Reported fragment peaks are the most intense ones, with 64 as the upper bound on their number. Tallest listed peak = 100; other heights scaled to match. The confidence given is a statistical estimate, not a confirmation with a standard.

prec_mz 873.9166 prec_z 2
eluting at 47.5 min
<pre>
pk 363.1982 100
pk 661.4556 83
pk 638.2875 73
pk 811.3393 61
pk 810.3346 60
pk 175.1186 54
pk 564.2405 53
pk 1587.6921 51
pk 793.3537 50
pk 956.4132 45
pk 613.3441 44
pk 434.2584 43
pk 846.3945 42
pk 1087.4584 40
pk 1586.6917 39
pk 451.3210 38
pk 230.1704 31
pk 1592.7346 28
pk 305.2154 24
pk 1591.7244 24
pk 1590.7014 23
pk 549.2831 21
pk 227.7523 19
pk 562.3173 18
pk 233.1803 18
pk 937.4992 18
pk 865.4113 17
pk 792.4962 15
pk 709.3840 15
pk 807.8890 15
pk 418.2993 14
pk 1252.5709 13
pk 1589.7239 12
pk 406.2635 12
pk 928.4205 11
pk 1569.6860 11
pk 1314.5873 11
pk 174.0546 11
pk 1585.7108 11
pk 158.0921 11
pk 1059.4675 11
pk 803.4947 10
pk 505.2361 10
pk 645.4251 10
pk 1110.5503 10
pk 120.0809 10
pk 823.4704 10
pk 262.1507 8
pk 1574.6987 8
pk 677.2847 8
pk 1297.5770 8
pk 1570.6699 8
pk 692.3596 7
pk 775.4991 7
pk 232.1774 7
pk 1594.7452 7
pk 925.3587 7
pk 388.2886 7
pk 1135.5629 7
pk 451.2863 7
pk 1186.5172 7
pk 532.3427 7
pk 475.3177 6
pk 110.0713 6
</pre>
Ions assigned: {"175.1186": "y1 +R", "262.1507": "y2 +S", "363.1982": "y3 +T", "638.2875": "y5 +GW[Dioxidation]", "810.3346": "y7 +GD", "925.3587": "y8 +D", "434.2584": "b1 +[TMTpro]-E", "562.3173": "b2 +Q", "709.3840": "b3 +F", "937.4992": "b5 +LD", "158.0921": "y1-NH3", "564.2405": "y4-NH3", "692.3596": "b3-NH3", "406.2635": "a1", "865.4113": "p-NH3²⁺", "120.0809": "immonium F", "305.2154": "intact tag", "811.3393": "y7+i"}
Sequence: [TMTpro]-EQFLDGDGW[Dioxidation]TSR (good)
Modified residues: a TMTpro tag on the N-terminus and dioxidation on W9
Theoretical neutral mass: 1745.8181 Da
Bonds covered: 9 of 11
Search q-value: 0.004
Protein match: Calreticulin (CALR, P27797)
Residues: 25-36
Order not fixed by the main ion series: G6-D7, G8-W9

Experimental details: The specimen is from Homo sapiens. Sample details: material: cells. The proteins had been digested by trypsin. Method used for fragmentation: HCD.